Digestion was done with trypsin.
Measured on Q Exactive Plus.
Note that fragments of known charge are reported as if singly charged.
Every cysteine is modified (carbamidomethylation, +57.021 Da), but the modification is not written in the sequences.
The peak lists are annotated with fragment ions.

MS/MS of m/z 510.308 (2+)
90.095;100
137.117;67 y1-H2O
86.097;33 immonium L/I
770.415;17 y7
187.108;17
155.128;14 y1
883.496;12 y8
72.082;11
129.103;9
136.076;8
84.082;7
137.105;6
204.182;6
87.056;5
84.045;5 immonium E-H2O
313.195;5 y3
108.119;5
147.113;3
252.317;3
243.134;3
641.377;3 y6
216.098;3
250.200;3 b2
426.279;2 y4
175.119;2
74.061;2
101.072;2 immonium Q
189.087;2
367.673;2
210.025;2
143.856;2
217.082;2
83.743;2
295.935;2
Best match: K(+8.01)LESQLSAK(+8.01)
ID confidence: secure
Mods: a heavy SILAC label on K1 and a heavy SILAC label on K9; Molecular formula: C31[13C]12H78N8[15N]4O15; Calculated mass: 1018.5994 Da; Cleavages seen: 6 of 8; Precursor neutral mass: 1018.601 Da; Residues the ladder does not order: S4-Q5, S7-A8